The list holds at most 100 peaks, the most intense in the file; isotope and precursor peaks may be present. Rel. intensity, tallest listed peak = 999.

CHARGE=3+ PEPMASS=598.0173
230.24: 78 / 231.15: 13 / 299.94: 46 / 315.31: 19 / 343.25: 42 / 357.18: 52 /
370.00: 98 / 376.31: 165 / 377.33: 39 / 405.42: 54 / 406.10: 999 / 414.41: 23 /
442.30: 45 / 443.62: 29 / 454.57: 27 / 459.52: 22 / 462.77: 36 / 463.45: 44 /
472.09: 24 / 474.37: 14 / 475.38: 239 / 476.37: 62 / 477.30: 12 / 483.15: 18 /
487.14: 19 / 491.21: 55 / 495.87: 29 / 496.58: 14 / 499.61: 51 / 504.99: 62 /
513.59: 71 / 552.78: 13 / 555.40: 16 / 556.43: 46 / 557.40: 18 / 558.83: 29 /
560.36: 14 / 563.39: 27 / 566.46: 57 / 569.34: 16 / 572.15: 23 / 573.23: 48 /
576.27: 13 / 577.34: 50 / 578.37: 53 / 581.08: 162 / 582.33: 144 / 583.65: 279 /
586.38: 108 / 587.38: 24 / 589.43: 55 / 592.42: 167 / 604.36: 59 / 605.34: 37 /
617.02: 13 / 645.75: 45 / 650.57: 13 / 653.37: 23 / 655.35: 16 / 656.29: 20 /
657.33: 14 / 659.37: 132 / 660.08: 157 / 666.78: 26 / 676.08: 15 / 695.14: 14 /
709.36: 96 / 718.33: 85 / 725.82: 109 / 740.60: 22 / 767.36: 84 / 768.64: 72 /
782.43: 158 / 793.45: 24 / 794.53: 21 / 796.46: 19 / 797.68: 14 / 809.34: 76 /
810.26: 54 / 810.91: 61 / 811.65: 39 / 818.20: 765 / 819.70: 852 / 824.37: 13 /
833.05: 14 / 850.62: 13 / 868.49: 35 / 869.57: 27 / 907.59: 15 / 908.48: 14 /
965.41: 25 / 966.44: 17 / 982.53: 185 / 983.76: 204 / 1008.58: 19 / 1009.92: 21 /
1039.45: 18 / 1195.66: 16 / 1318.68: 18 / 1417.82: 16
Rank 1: [TMT6plex]-IVRPDNTYEVK[TMT6plex] (99%)
Mods: a TMT 6/10/11-plex tag on the N-terminus and a TMT 6/10/11-plex tag on K11
Elemental formula: C75[13C]8H136N18[15N]2O23
Backbone bonds with an ion: 8 of 10
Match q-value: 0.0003
From protein: Calreticulin (CALR, P27797)
Location: 175-185
Observed mass: 1791.030 Da
Order not shown by the fragments: R3-D5
Ions assigned: 376.31: y1 | 475.38: y2 | 604.36: y3 | 767.36: y4 | 868.49: y5 | 982.53: y6 | 725.82: y10++ | 343.25: b1 | 442.30: b2 | 406.10: b5++ | 462.77: b6++ | 513.59: b7++ | 659.37: b9++ | 709.36: b10++ | 414.41: a2 | 592.42: prec-H2O+++ | 377.33: y1 isotope | 476.37: y2 isotope

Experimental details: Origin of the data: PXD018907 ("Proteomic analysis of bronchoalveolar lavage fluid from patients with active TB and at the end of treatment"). This one is from Homo sapiens. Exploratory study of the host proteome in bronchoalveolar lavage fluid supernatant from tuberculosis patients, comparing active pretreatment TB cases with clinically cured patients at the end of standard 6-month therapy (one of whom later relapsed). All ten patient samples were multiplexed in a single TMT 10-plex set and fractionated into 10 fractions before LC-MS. Sample details: material: bronchoalveolar lavage fluid supernatant; mixed groups: active TB pretreatment and end of treatment in one TMT set; extract: albumin and IgG depleted, C18 StageTip fractionated peptides; fraction: fraction 4. Proteolysis was carried out with trypsin. The fragmentation method was CID, and the measurements were made on Orbitrap Fusion Lumos. Fragment masses are of low resolution, good to about 0.5 m/z.